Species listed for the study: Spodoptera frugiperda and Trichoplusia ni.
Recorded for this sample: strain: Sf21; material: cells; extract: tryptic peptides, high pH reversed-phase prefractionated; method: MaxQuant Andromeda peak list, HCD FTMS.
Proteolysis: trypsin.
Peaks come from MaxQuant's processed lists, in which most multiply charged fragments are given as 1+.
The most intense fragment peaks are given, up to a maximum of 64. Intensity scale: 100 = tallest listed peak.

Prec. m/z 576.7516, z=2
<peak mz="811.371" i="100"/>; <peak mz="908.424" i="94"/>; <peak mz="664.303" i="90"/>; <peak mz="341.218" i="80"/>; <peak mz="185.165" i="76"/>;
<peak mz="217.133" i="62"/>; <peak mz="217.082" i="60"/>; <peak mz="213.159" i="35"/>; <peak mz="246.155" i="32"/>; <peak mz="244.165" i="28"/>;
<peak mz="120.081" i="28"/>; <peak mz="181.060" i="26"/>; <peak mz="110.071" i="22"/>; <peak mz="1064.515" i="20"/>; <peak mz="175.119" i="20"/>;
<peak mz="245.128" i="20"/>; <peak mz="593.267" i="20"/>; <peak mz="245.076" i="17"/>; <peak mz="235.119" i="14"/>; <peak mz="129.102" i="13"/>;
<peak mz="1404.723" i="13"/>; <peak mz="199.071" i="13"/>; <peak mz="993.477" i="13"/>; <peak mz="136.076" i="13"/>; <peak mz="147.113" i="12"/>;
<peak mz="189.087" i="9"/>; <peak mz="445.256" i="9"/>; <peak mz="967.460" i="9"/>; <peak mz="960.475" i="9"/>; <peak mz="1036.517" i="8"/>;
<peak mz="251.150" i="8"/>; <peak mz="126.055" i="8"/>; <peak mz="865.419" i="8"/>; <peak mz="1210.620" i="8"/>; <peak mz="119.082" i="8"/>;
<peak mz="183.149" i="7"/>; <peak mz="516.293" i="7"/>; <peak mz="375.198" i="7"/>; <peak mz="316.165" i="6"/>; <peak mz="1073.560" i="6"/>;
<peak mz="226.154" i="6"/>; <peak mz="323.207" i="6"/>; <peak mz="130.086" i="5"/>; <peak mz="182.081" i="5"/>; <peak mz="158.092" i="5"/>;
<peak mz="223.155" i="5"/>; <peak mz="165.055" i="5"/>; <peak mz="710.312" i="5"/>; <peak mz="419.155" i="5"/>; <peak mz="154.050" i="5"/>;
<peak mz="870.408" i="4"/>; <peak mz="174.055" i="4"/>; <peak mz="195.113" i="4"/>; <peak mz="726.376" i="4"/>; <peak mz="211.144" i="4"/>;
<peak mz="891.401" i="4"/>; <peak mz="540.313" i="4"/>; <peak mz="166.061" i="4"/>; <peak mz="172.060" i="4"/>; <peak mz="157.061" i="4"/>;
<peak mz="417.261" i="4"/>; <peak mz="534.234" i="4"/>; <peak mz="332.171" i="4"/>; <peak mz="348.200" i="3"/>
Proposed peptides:
1) DEPFAW[Dioxidation]EAR [good, 90%]
Modifications: dioxidation on W6
Bonds covered: 7 of 8
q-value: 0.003
Measured neutral mass: 1151.489 Da
Matched peaks: immonium F (120.081), y1-NH3 (158.092), y1 (175.119), a2 (217.082), int. PF-CO (217.133), b2 (245.076), int. PF (245.128), y2 (246.155), int. PFA (316.165), y3 (375.198), int. AW[Dioxidation]E (419.155), int. PFAW[Dioxidation] (534.234), y4 (593.267), y5 (664.303), y6 (811.371), y7-NH3 (891.401), y7 (908.424)